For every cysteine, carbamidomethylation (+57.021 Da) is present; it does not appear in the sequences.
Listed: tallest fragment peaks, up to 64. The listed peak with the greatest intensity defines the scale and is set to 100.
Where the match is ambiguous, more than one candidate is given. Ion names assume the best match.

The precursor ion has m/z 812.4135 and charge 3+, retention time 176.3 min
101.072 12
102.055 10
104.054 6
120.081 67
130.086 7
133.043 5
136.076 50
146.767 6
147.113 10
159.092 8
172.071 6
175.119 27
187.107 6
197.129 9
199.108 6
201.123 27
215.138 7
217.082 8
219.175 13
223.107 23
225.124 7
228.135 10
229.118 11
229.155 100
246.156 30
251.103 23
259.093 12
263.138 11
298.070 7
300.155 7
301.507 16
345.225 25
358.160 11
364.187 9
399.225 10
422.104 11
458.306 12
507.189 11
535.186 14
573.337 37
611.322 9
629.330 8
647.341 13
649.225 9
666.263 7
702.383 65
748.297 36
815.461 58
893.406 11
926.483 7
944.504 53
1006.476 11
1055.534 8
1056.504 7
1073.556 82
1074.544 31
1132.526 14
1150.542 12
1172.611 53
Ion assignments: y1 at 175.12, y2 at 246.16, y3 at 345.23, y4 at 458.31, y5 at 573.34, y6 at 702.38, y7 at 815.46, y8 at 944.50, y9 at 1073.56, y10 at 1172.61, b2 at 251.10, b3 at 364.19, b8 at 893.41, b9 at 1006.48, b11 at 1150.54, y7-H2O^2 at 399.23, y8-H2O at 926.48, y9-H2O at 1055.53, b11-H2O at 1132.53, a2 at 223.11, internal LS at 201.12, internal DL at 229.12, internal EE at 259.09, internal ADL at 300.16, internal VEE at 358.16, Imm-Q at 101.07, Imm-E at 102.06, Imm-Y at 136.08
Sequence: SYLSQQADLSGIVEEIEDLVAR [firm, 99%]
Molecular formula: C105H171N27O39
Calculated mass: 2434.2227 Da
Measured neutral mass: 2434.219 Da

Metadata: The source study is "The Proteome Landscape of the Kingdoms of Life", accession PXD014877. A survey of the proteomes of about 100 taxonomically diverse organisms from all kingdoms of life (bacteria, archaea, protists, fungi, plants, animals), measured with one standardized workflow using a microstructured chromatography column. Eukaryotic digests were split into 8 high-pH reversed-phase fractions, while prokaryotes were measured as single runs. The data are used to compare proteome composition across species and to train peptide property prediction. Sample details: organism: Gallus gallus; fraction: high-pH fraction 7. Digestion enzyme: trypsin. Instrument and fragmentation method: Q Exactive, HCD.